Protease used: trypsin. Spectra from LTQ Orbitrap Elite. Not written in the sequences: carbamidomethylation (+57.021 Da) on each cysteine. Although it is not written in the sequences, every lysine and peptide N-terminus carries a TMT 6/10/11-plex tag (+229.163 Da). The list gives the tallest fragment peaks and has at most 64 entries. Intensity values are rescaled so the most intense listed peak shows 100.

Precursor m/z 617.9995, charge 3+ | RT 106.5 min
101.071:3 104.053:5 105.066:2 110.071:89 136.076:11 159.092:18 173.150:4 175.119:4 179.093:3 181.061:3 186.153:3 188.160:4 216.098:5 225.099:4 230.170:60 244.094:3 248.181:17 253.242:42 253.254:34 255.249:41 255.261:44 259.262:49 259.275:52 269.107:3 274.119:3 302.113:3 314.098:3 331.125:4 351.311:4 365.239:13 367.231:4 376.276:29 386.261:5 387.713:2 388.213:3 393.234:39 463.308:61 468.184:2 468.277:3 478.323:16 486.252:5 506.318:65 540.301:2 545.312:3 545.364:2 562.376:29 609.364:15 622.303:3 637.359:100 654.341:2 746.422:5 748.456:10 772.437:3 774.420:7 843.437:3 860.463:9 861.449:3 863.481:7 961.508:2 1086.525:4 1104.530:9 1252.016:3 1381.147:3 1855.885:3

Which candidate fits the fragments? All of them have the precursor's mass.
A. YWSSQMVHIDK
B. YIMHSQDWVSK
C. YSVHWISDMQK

Which one? B, YIMHSQDWVSK.

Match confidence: firm, 99%
Matched peaks: 101.071 imm Q | 104.053 imm M | 110.071 imm H | 136.076 imm Y | 159.092 imm W | 216.098 SQ internal | 225.099 HS internal | 230.170 whole tag | 244.094 QD internal | 269.107 MH internal | 274.119 DW-CO internal | 302.113 DW internal | 331.125 SQD internal | 365.239 a1 | 376.276 y1 | 387.713 b4++ | 393.234 b1 | 463.308 y2 | 468.184 HSQD internal | 478.323 a2 | 486.252 b6-H2O++ | 506.318 b2 | 562.376 y3 | 609.364 a3 | 637.359 b3 | 746.422 a4 | 748.456 y4 | 774.420 b4 | 843.437 b5-H2O | 861.449 b5 | 863.481 y5 | 1086.525 b7-H2O | 1104.530 b7